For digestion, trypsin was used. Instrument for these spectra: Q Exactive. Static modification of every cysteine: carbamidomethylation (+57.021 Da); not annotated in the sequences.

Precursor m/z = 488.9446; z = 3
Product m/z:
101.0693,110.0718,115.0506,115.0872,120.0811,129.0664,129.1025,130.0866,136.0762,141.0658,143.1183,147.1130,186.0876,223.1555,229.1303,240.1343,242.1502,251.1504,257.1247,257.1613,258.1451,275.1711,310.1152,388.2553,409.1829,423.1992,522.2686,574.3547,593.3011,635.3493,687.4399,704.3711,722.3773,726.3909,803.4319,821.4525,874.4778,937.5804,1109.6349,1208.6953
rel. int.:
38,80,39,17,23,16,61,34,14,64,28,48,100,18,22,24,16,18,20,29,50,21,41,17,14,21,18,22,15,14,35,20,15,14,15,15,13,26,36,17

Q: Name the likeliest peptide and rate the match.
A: GGAAVGDHLISVLQK
ID confidence: 99%
Next best: none

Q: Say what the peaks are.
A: imm H 110.0718, b2 115.0506, internal-GA 129.0664, y1-18 129.1025, y1-17 130.0866, y1 147.1130, b3 186.0876, internal-HL-28 223.1555, a4 229.1303, internal-LQ 242.1502, internal-HL 251.1504, b4 257.1247, y2-18 257.1613, y2-17 258.1451, y2 275.1711, internal-GDH 310.1152, y3 388.2553, internal-VGDH 409.1829, internal-GDHL 423.1992, y5 574.3547, y6 687.4399, y8 937.5804, y10 1109.6349, y11 1208.6953